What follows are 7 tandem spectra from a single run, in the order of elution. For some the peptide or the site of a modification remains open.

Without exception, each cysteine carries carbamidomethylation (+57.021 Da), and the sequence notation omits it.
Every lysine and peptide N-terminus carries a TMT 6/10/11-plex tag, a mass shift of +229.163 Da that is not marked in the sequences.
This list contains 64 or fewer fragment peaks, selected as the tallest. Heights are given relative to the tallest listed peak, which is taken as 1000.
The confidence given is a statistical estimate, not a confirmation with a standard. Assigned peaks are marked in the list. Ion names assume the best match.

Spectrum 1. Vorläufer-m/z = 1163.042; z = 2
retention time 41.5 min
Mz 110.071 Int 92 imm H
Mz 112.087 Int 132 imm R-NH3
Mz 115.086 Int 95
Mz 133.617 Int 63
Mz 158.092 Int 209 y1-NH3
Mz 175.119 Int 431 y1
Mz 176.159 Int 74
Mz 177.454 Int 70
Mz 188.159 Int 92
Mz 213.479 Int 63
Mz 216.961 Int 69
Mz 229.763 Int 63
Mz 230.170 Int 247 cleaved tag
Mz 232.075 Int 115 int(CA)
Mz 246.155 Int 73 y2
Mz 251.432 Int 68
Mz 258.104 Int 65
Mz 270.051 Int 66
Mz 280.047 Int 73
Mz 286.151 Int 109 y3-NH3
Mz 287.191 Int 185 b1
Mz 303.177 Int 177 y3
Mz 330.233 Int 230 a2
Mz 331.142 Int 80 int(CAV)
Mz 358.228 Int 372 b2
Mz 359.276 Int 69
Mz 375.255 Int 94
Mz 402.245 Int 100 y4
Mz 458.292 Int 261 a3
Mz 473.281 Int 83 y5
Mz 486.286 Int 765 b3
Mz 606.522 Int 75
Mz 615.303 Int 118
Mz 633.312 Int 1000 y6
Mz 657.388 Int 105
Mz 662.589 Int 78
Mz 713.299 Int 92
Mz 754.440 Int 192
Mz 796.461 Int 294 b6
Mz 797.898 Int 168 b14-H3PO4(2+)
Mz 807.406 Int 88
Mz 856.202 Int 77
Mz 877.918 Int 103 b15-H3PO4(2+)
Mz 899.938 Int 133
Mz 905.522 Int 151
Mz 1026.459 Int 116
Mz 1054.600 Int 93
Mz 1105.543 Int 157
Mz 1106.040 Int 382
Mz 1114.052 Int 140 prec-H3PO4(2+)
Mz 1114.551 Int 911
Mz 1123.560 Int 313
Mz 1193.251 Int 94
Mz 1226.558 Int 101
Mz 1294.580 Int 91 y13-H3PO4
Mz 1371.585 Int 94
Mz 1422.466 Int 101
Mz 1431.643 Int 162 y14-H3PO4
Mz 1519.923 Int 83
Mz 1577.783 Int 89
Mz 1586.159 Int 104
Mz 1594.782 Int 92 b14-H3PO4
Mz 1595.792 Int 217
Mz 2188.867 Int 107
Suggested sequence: GAQPGRHSVT(ph)GYGDCAVGAR
Estimated probability: 0.55
Competing matches: GAQPGRHS(ph)VTGYGDCAVGAR, 0.45
The site of the modification is ambiguous.
From protein: LIM domain-containing protein ajuba (AJUBA, Q96IF1)
Residues: 256-275

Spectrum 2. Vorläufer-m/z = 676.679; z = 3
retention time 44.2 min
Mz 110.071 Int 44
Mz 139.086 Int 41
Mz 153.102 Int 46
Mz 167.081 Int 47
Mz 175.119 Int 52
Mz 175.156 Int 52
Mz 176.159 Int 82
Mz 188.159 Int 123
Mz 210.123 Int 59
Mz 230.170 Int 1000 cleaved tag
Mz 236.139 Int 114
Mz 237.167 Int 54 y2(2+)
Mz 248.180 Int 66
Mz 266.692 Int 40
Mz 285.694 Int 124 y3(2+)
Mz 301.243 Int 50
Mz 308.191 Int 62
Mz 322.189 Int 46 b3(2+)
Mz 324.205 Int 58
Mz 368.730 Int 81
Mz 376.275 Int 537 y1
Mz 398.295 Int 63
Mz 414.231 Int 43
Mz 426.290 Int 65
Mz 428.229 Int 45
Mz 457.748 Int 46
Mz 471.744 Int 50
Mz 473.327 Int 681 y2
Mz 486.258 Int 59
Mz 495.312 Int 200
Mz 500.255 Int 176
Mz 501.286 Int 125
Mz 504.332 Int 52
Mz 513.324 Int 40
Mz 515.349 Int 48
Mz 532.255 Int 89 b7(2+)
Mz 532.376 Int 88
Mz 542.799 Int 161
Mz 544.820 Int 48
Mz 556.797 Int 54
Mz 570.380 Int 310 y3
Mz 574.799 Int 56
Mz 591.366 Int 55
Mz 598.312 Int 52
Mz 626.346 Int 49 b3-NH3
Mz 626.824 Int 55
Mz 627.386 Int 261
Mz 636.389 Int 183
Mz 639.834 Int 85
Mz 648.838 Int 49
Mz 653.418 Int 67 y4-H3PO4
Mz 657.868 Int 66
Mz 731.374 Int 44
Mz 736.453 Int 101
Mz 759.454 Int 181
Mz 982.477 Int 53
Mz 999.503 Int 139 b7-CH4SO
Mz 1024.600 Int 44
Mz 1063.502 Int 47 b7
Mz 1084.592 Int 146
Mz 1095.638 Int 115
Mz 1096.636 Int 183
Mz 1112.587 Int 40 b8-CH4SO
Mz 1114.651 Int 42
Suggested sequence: RQEM(ox)ESGITT(ph)PPK
Estimated probability: 0.95
Competing matches: RQEM(ox)ESGIT(ph)TPPK, 0.05
The site of the modification is ambiguous.
Modified residues: oxidation on M4 and phosphorylation on T10
Bonds covered: 5 of 12
From protein: Neurofibromin (NF1, P21359)
Residues: 2556-2568
Order not shown by the fragments: R1-E3, M4-G7, I8-T10

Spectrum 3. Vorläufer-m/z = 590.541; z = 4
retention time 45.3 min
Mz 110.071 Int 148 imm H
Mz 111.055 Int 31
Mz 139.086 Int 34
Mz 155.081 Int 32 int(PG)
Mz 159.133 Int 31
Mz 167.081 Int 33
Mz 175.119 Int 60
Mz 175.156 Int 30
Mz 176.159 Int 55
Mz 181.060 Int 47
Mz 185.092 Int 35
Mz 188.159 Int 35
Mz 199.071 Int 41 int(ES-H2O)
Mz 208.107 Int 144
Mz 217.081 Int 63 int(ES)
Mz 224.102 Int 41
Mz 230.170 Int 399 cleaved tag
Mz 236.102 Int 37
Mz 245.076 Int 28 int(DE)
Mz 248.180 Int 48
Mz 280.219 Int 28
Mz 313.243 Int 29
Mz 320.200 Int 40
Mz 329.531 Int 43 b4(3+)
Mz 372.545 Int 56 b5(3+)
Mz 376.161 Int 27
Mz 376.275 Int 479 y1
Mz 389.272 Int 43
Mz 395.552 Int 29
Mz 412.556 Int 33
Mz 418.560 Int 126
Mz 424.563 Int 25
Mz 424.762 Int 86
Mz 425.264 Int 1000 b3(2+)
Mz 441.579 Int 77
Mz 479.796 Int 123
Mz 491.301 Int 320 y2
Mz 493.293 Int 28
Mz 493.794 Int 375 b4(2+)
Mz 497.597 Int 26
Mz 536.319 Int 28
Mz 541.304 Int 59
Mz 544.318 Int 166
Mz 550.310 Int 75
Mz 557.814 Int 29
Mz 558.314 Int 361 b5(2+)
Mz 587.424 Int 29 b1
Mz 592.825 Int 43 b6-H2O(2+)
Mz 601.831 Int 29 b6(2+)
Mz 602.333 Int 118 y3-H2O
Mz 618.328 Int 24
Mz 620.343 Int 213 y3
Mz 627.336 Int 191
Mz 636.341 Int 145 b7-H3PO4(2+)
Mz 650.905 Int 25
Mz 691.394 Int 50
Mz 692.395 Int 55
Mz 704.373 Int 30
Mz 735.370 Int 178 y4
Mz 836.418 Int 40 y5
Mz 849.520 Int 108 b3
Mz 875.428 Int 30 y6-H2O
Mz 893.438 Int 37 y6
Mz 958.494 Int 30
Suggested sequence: KFDHESS(ph)PGTDEDK
Estimated probability: 0.70
Competing matches: KFDHES(ph)SPGTDEDK, 0.25
The site of the modification is ambiguous.
From protein: Peptidyl-prolyl cis-trans isomerase G (PPIG, Q13427)
Residues: 739-752

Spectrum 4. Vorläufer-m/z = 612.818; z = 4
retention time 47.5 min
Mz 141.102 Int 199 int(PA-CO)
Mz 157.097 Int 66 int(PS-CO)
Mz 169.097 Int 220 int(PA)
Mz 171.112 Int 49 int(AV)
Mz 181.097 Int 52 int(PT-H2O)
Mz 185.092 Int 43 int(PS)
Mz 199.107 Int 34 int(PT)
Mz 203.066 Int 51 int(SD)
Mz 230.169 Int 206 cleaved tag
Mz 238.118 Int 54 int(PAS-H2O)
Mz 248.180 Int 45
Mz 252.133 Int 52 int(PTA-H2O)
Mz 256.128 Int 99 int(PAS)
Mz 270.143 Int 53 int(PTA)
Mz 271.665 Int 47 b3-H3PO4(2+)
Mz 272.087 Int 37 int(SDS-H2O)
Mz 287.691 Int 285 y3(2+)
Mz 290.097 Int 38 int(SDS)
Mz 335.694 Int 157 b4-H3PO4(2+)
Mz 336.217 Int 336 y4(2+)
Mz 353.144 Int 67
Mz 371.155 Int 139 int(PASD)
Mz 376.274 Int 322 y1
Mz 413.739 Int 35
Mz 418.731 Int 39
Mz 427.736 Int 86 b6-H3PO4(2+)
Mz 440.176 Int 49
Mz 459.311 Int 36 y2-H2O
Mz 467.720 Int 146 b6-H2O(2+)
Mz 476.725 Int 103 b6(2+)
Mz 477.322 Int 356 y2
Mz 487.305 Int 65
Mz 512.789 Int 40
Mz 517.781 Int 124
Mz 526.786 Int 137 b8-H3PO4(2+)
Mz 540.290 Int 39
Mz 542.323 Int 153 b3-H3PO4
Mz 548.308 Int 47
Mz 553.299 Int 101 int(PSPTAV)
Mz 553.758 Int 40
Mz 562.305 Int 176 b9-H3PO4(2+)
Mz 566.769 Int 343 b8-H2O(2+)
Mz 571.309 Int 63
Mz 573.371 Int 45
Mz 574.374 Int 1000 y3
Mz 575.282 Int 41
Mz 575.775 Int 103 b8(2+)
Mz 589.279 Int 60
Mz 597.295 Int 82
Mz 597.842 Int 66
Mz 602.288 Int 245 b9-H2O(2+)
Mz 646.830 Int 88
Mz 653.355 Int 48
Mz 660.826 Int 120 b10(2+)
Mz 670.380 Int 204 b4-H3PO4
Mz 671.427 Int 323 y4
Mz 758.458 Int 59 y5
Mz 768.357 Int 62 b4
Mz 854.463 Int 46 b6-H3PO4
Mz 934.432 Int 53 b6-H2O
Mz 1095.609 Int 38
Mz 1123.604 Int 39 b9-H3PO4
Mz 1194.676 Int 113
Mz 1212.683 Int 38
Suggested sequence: RSS(ph)QPSPTAVPASDSPPTK
Estimated probability: 0.55
Competing matches: RS(ph)SQPSPTAVPASDSPPTK, 0.45
The site of the modification is ambiguous.
From protein: MAP7 domain-containing protein 1 (MAP7D1, Q3KQU3)
Residues: 111-129

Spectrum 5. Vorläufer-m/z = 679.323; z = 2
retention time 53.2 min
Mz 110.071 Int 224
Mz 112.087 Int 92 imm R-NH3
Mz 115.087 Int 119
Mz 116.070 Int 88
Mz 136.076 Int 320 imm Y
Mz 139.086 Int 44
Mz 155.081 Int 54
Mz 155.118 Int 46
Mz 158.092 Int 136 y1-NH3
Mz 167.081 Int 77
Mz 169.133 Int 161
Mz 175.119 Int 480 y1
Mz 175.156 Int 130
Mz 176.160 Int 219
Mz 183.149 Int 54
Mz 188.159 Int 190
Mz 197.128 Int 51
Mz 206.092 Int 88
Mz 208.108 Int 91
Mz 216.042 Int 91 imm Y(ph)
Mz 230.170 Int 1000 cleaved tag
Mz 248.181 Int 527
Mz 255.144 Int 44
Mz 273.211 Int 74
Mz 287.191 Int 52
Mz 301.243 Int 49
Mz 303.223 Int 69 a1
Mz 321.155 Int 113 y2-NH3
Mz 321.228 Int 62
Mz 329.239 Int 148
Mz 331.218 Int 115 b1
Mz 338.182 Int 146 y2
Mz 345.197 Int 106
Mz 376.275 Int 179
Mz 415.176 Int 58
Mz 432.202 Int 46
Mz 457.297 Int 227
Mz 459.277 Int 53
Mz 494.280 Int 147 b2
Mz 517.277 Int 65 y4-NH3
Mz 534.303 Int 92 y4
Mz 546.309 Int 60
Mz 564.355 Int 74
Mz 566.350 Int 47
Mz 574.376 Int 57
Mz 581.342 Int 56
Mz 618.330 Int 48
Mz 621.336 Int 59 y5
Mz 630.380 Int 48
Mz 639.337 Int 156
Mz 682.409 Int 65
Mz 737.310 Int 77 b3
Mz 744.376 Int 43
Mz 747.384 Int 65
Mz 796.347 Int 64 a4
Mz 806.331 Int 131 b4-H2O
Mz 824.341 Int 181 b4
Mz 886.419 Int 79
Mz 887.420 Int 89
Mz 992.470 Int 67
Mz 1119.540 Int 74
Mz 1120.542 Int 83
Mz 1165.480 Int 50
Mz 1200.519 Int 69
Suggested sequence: TYY(ph)SPVYR
Estimated probability: 0.90
Competing matches: TY(ph)YSPVYR, 0.05
The site of the modification is ambiguous.
Modified residues: phosphorylation on Y3
Bonds covered: 6 of 7
From protein: Plakophilin-4 (PKP4, Q99569)
Residues: 419-426
Order not shown by the fragments: P5-V6

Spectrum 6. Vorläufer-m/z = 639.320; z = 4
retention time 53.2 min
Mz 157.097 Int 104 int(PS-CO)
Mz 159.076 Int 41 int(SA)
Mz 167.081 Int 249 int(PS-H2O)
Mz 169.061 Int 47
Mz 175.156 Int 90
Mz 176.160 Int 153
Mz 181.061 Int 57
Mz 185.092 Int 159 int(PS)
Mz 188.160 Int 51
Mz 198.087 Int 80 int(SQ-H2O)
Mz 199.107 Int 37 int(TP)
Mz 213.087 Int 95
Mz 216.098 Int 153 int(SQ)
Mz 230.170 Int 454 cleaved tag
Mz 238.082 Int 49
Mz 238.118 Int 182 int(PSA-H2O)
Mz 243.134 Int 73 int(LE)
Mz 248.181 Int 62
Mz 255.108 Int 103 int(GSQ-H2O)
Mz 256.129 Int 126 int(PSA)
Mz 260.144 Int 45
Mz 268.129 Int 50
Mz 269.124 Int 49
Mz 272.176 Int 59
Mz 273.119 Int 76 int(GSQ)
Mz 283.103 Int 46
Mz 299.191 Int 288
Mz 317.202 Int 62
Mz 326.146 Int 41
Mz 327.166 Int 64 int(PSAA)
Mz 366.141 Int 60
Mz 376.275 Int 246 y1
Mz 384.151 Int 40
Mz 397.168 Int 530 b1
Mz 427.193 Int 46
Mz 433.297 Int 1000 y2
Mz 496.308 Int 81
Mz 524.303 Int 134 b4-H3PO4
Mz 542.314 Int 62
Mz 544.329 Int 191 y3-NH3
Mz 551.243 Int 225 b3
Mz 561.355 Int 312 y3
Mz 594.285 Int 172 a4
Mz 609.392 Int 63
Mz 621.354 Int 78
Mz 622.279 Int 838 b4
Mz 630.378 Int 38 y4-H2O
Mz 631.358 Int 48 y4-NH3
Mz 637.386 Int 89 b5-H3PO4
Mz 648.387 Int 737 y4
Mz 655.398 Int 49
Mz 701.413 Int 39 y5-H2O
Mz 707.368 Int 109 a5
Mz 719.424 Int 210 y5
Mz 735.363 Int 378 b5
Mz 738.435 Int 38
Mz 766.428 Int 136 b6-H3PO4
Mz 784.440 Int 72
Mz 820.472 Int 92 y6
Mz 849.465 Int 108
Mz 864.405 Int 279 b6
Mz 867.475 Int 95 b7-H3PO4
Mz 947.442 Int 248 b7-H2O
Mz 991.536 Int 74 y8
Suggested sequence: S(ph)PGALETPSAAGSQGNTASQGK
Estimated probability: 0.99
Modified residues: phosphorylation on S1
Bonds covered: 12 of 21
From protein: PALM2-AKAP2 fusion protein (PALM2AKAP2, Q9Y2D5)
Residues: 624-645
Order not shown by the fragments: P2-G3, T7-Q14, G15-N16

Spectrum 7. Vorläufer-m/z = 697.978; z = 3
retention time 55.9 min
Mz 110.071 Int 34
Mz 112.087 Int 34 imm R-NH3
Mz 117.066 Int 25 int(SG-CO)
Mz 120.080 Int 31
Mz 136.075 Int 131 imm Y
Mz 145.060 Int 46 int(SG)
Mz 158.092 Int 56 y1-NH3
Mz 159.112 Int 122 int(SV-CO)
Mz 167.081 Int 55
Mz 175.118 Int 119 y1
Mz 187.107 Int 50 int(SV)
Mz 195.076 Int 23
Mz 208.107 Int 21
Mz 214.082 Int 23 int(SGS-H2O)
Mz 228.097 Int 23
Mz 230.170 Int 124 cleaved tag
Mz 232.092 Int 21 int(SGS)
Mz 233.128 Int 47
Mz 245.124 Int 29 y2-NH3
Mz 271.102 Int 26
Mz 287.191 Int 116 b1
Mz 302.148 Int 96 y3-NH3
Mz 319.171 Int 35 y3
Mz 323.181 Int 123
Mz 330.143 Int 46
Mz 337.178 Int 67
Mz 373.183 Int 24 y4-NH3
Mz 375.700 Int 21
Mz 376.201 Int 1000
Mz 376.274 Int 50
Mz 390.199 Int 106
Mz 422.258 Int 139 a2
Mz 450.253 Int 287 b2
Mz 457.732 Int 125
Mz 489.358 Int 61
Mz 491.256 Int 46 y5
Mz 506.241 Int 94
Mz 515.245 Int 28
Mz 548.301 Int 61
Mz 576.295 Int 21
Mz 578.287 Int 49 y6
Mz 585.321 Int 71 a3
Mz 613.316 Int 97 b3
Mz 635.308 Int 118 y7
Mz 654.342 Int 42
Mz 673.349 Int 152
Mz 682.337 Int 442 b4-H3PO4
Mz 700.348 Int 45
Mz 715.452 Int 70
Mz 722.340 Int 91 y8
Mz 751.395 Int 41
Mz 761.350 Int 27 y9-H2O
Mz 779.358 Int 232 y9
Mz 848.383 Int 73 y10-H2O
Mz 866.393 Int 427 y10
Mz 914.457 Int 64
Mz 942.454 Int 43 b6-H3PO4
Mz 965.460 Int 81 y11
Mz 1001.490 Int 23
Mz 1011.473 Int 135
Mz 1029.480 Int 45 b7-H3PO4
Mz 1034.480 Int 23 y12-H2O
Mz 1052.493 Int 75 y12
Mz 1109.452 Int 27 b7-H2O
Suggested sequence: GYYS(ph)PYSVSGSGSTAGSR
Estimated probability: 0.99
Modified residues: phosphorylation on S4
Bonds covered: 13 of 17
From protein: Plectin (PLEC, Q15149)
Residues: 4610-4627
Order not shown by the fragments: S4-Y6, T14-A15, G16-S17

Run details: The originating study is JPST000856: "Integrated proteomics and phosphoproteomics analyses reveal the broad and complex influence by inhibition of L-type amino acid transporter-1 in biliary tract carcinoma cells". The analysed material came from Homo sapiens. Experimental condition: strain: KKU-213; material: biliary tract cancer cells; extract: IMAC phosphopeptide enrichment. Proteins were digested with trypsin. Data were collected on Q Exactive.